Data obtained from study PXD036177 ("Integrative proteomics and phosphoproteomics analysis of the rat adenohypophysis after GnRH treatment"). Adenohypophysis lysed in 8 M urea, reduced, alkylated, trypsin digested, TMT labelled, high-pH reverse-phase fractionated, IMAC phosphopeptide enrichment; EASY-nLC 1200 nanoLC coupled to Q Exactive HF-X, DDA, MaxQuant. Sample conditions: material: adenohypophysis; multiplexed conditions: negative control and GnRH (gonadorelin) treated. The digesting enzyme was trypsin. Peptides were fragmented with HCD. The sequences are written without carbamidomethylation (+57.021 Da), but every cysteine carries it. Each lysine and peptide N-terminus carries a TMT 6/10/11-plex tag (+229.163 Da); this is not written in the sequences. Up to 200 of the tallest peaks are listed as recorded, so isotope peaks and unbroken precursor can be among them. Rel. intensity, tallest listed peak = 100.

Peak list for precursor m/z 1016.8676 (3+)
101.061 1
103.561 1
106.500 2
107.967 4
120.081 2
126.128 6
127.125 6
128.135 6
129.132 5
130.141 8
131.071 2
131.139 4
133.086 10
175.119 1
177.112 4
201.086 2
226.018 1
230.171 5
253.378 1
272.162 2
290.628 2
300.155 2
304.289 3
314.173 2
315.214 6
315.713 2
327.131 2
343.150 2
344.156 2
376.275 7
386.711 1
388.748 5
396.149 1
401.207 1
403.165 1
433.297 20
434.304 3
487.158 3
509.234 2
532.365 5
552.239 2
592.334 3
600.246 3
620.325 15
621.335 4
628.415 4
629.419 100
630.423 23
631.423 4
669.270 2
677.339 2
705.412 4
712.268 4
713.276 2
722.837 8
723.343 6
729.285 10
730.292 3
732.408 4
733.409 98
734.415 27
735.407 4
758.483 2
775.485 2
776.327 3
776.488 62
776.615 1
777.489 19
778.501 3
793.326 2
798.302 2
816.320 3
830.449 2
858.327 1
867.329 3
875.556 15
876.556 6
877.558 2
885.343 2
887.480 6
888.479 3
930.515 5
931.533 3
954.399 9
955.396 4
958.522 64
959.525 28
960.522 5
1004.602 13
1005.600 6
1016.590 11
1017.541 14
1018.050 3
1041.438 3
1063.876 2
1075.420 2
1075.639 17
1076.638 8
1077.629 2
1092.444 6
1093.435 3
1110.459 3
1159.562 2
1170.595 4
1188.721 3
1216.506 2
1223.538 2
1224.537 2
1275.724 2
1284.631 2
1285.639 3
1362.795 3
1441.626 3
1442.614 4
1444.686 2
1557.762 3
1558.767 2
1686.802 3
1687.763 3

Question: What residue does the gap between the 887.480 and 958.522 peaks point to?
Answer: Observed difference: 71.042. Matching residue: alanine (A). Residue mass: 71.037.

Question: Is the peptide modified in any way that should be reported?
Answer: No modification to report.

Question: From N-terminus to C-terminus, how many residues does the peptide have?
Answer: 24 residues in total.

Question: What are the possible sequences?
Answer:
#1 ENFLPGAPDNCLESSLAEVFPVGK [99%]

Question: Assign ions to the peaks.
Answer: y4 (629.42), b4 (733.41), b7 (958.52), y5 (776.49), b7 isotope (959.53), b4 isotope (734.42), y4 isotope (630.42), y2 (433.30), y5 isotope (777.49), y8 (1075.64), y6 (875.56), b3 (620.33), y7 (1004.60), internal PDNCLE (729.29), y8 isotope (1076.64), reporter (130.14), y1 (376.28), reporter (127.13), y6 isotope (876.56), reporter (128.14), y7 isotope (1005.60), b6 (887.48), y4^2 (315.21), reporter (126.13), b7 2nd isotope (960.52), y3 (532.37), intact tag (230.17), reporter (129.13), y5^2 (388.75), a4 (705.41), reporter (131.14), b9 (1170.60), y4 2nd isotope (631.42), y9 (1188.72), internal PDNCL (600.25), y2 isotope (434.30), internal PDNCLE isotope (730.29), internal PDNC (487.16), b13 (1686.80), b10 isotope (1285.64), y11 (1362.80), b12 (1557.76), a3 (592.33), b6 isotope (888.48), imm. F (120.08), b10 (1284.63), internal PDN (327.13), y6 2nd isotope (877.56), b11 (1444.69), internal AE (201.09), b12 isotope (1558.77), y4^2 isotope (315.71), internal SLA (272.16), internal AEV (300.16), internal PGAPDN (552.24), internal LAE (314.17), internal CLE (403.17)

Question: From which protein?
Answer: Fructose-2,6-bisphosphatase TIGAR (Tigar, A0A0G2K8S8), residues 151 to 174.

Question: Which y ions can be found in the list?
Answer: y1, y2, y3, y4, y5, y6, y7, y8, y9 and y11.